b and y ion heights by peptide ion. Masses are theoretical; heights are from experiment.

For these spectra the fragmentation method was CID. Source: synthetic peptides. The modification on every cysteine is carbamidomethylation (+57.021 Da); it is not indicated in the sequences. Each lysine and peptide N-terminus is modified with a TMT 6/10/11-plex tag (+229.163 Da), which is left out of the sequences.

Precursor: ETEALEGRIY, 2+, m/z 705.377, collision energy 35
295.165|300 y2+,
359.213|600 b1+,
451.266|300 y3+,
460.260|2199 b2+,
475.751|100 y8++,
508.288|9999 y4+,
558.298|8998 b8++,
589.303|3899 b3+,
614.840|6401 b9++,
637.330|700 y5+,
660.340|3300 b4+,
750.414|700 y6+,
773.424|3899 b5+,
821.452|3401 y7+,
902.467|8900 b6+,
950.494|2099 y8+,
959.488|900 b7+,
1051.542|700 y9+

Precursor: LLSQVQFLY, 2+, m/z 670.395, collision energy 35
295.165|2353 y2+,
442.234|1764 y3+,
456.338|4705 b2+,
570.292|2353 y4+,
770.497|3528 b5+,
884.451|588 y7+,
898.556|7645 b6+,
1045.624|9999 b7+

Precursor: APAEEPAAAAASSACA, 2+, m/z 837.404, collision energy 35
301.207|2599 b1+,
321.123|1400 y3+,
398.260|400 b2+,
469.297|1200 b3+,
566.224|2199 y6+,
598.340|7198 b4+,
637.261|3800 y7+,
708.298|3400 y8+,
727.382|6800 b5+,
779.335|3599 y9+,
824.435|1000 b6+,
895.472|3599 b7+,
947.425|4601 y11+,
966.509|5000 b8+,
1037.547|8601 b9+,
1076.468|1599 y12+,
1108.584|9999 b10+,
1179.621|400 b11+,
1205.510|800 y13+,
1353.685|5999 b13+,
1373.600|3599 y15+,
1424.722|1000 b14+

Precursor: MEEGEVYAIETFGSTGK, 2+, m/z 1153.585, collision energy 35
361.211|700 b1+,
376.276|1500 y1+,
433.297|1600 y2+,
490.253|2400 b2+,
534.345|2700 y3+,
619.296|3401 b3+,
620.343|1000 y10++,
621.377|900 y4+,
676.317|1200 b4+,
678.398|5497 y5+,
805.360|9799 b5+,
825.467|2700 y6+,
904.428|9999 b6+,
908.962|600 y15++,
926.514|8998 y7+,
1055.557|9799 y8+,
1067.492|9701 b7+,
1138.529|7299 b8+,
1168.641|4699 y9+,
1239.678|7699 y10+,
1251.613|7499 b9+,
1380.655|5600 b10+,
1402.742|7099 y11+,
1481.703|1100 b11+,
1501.810|3300 y12+,
1628.771|700 b12+,
1630.853|700 y13+,
1685.793|800 b13+,
1687.874|2600 y14+,
1772.825|1000 b14+,
1816.917|1300 y15+,
1873.873|200 b15+,
1930.894|800 b16+,
1945.959|600 y16+

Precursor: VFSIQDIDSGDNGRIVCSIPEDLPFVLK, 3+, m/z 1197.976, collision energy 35
376.276|1379 y1+,
476.307|575 b2+,
489.360|1609 y2+,
530.834|115 y7++,
563.339|804 b3+,
588.428|575 y3+,
643.882|345 y9++,
676.423|804 b4+,
700.424|1149 y10++,
735.497|345 y4+,
804.482|690 b5+,
823.955|230 y12++,
832.549|2988 y5+,
867.436|460 b14++,
873.489|230 y13++,
919.509|3332 b6+,
930.031|230 y14++,
945.633|5746 y6+,
973.513|345 b16++,
1008.082|575 y15++,
1032.593|1034 b7+,
1036.592|460 y16++,
1053.528|1034 b17++,
1060.660|920 y7+,
1093.614|4023 y17++,
1097.044|1265 b18++,
1147.620|6894 b8+,
1151.127|575 y18++,
1153.586|6894 b19++,
1179.638|2644 y19++,
1189.703|460 y8+,
1223.154|7587 y20++,
1234.652|575 b9+,
1266.634|1149 b21++,
1280.668|1034 y21++,
1286.756|5170 y9+,
1291.673|460 b10+,
1324.147|9999 b22++,
1337.210|4711 y22++,
1380.689|2413 b23++,
1394.723|1379 y23++,
1399.840|575 y10+,
1406.700|3332 b11+,
1429.216|575 b24++,
1458.752|1149 y24++,
1486.872|460 y11+,
1502.750|1265 b25++,
1515.294|345 y25++,
1520.743|345 b12+,
1552.284|575 b26++,
1558.810|1609 y26++,
1577.765|230 b13+,
1608.826|1149 b27++,
1632.345|3332 y27++,
1646.902|575 y12+,
1733.866|230 b14+,
1745.971|230 y13+,
1946.018|230 b16+

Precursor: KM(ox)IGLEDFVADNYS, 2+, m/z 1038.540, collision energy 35
569.220|200 y5+,
587.428|1200 b1+,
631.365|7099 b7++,
668.289|200 y6+,
704.899|4899 b8++,
734.464|500 b2+,
754.433|6699 b9++,
789.952|2500 b10++,
815.357|7900 y7+,
847.548|9999 b3+,
904.569|6298 b4+,
930.384|200 y8+,
986.018|4599 b13++,
1017.653|600 b5+,
1146.696|1200 b6+,
1229.532|100 y11+,
1261.723|3200 b7+,
1342.616|100 y12+,
1408.791|900 b8+,
1489.651|100 y13+,
1507.859|1400 b9+,
1578.897|400 b10+,
1693.923|200 b11+

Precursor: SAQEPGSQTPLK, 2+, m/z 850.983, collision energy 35
317.202|600 b1+,
376.276|1899 y1+,
388.239|1000 b2+,
489.360|300 y2+,
516.298|2700 b3+,
528.816|200 y8++,
586.413|5400 y3+,
645.341|8598 b4+,
687.460|1700 y4+,
742.393|300 b5+,
799.415|500 b6+,
815.519|400 y5+,
886.447|500 b7+,
902.551|600 y6+,
959.572|500 y7+,
1014.505|1400 b8+,
1056.625|9999 y8+,
1115.553|2199 b9+,
1185.668|900 y9+,
1313.726|400 y10+,
1325.690|1000 b11+,
1384.763|500 y11+

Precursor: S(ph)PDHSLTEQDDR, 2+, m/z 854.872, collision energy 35
290.146|2199 y2+,
382.164|100 y6++,
397.169|2199 b1+,
405.173|200 y3+,
473.715|400 b6++,
494.221|100 b2+,
524.239|400 b7++,
533.231|1100 y4+,
550.752|200 y9++,
588.760|200 b8++,
608.265|400 y10++,
609.248|6699 b3+,
652.790|200 b9++,
656.792|100 y11++,
662.274|800 y5+,
710.303|300 b10++,
746.307|1000 b4+,
763.322|1100 y6+,
767.817|400 b11++,
833.339|800 b5+,
876.406|900 y7+,
946.423|400 b6+,
963.438|1300 y8+,
1100.497|9999 y9+,
1176.514|500 b8+,
1304.572|400 b9+,
1312.576|4499 y11+,
1419.599|1899 b10+,
1534.626|1200 b11+

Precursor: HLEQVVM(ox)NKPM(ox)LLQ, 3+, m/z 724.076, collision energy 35
369.211|300 b4++,
418.745|400 b5++,
468.279|300 b6++,
541.797|400 b7++,
598.818|300 b8++,
609.356|200 b3+,
617.333|1600 y5+,
618.338|600 y8++,
667.872|200 y9++,
737.414|100 b4+,
777.447|9999 b9++,
836.483|300 b5+,
899.491|400 b11++,
935.551|200 b6+,
956.033|700 b12++,
974.591|100 y6+,
1012.576|900 b13++,
1088.634|200 y7+,
1235.669|100 y8+

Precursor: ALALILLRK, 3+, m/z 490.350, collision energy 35
188.642|652 y1++,
266.692|217 y2++,
301.207|1739 b1+,
323.234|435 y3++,
376.276|9999 y1+,
379.776|652 y4++,
414.291|2174 b2+,
436.318|870 y5++,
485.328|1522 b3+,
528.379|2827 y7++,
532.377|435 y2+,
547.387|4782 b8++,
584.921|3044 y8++,
598.413|9345 b4+,
645.461|217 y3+,
711.497|8476 b5+,
758.545|652 y4+,
824.581|3044 b6+,
871.629|435 y5+,
937.665|435 b7+,
984.713|217 y6+

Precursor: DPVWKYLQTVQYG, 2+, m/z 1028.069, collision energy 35
345.197|1200 b1+,
541.318|300 b3+,
624.363|500 b6++,
680.905|800 b7++,
695.336|100 y6+,
727.398|300 b4+,
744.934|1700 b8++,
795.458|3401 b9++,
844.992|4099 b10++,
909.022|9999 b11++,
990.553|4199 b12++,
1084.656|500 b5+,
1247.719|400 b6+,
1328.741|400 y9+,
1360.803|700 b7+,
1488.861|400 b8+,
1514.820|400 y10+,
1589.909|200 b9+,
1688.978|300 b10+,
1710.942|1200 y12+

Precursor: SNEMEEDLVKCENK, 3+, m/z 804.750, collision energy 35
376.276|857 y1+,
431.245|286 b2+,
490.319|857 y2+,
560.288|857 b3+,
568.829|1428 y5++,
618.363|1142 y6++,
619.361|571 y3+,
674.905|9999 y7++,
691.328|857 b4+,
732.418|1142 y8++,
779.392|1428 y4+,
796.940|1142 y9++,
817.429|1142 b10++,
820.371|857 b5+,
861.461|286 y10++,
897.444|857 b11++,
926.981|1999 y11++,
949.413|857 b6+,
961.966|1714 b12++,
991.502|571 y12++,
1018.987|1714 b13++,
1048.524|857 y13++,
1064.440|5141 b7+,
1136.650|857 y5+,
1177.524|571 b8+,
1276.593|571 b9+